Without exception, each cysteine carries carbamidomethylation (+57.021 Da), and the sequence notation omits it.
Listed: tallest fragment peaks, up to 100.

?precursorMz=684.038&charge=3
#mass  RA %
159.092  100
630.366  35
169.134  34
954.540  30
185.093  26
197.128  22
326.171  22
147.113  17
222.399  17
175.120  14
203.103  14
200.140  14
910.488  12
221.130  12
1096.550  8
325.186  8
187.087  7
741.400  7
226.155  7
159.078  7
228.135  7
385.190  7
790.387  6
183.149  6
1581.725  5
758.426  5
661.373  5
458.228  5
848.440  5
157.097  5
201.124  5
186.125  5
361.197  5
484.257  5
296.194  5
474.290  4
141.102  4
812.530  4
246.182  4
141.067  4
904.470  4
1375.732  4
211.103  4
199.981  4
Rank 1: VPKPVASCAWPVQPGMVVK (90%)
Modified residues: only the fixed ones; Calculated monoisotopic mass: 2049.0904 Da; Share of listed intensity explained: 63%; Bond coverage: 7 of 18; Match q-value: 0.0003; Species: Sordaria macrospora; Precursor neutral mass: 2049.092 Da; Order taken from the database: V1-P2, K3-A9, P11-V12, P14-V17
Assignments: 141.067 is internal AS-H2O, 147.113 is y1, 159.078 is internal AS, 159.092 is imm(W), 169.134 is a2, 197.128 is b2, 200.140 is internal VQ-CO, 226.155 is internal PK, 228.135 is internal VQ, 246.182 is y2, 325.186 is internal PVQ, 385.190 is internal PGMV, 484.257 is internal PGMVV, 630.366 is y6, 741.400 is y7-NH3, 758.426 is y7, 910.488 is b9, 954.540 is y9, 1096.550 is b10

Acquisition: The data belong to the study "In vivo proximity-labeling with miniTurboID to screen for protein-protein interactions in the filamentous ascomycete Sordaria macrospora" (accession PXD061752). Sample source (organism): Sordaria macrospora. Experimental condition: material: mycelium, biotin affinity-enriched proteins; medium: Biomalt maize medium. Proteins were digested with trypsin. The measurements were made on Q Exactive HF. Fragment peaks have been charge-reduced to 1+ wherever their charge could be determined.